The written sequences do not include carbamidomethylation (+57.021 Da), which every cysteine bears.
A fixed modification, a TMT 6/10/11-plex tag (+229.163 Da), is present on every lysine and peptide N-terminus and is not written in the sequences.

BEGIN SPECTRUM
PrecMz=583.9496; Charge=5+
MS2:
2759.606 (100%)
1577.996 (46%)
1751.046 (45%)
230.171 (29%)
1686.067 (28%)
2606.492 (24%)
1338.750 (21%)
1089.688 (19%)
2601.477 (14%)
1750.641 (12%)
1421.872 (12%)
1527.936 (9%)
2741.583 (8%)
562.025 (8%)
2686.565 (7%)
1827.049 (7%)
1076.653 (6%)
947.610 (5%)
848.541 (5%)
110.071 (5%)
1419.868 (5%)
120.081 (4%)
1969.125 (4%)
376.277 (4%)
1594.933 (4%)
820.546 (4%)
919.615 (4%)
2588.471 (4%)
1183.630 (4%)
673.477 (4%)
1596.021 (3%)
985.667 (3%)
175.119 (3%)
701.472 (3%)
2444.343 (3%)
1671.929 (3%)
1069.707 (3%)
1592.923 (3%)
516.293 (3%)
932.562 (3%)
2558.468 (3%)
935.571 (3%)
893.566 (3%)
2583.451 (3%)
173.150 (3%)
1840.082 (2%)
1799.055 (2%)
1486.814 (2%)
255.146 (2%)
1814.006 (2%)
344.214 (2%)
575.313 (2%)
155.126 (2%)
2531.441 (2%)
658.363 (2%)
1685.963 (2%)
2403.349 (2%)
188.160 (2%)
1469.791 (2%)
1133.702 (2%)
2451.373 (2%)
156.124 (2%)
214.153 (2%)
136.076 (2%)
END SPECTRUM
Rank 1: NKFVEFDMKPVCKK
P(correct): 99%
Competing matches: none close
Modified residues: only the fixed ones
Molecular formula: C120[13C]20H228N25[15N]5O31S2
Observed mass: 2914.712 Da
Explained peaks: y1 at 376.277, y3 at 893.566, y5 at 1089.688, y7 at 1577.996, y9 at 1840.082, y10 at 1969.125, b1 at 344.214, b2 at 701.472, b3 at 848.541, b4 at 947.610, b5 at 1076.653, b7 at 1338.750, b8 at 1469.791, b9 at 1827.049, a2 at 673.477, a3 at 820.546, a4 at 919.615, a9 at 1799.055, imm(F) at 120.081, cleaved tag at 230.171

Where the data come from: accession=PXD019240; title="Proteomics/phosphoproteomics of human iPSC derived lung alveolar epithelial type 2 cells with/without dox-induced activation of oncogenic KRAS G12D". Source organism: Homo sapiens. The sample: strain: iPSC line with NKX2-1 GFP and SFTPC tdTomato reporters; material: iPSC-derived alveolar epithelial type 2 cells; genotype: doxycycline-inducible KRAS G12D in AAVS1; extract: whole proteome; tmt mix: doxycycline vs vehicle. Enzyme used for proteolysis: trypsin. Mass spectrometer: Q Exactive HF-X. Processing: isotope clusters collapsed and converted to charge 1; other peaks left as measured.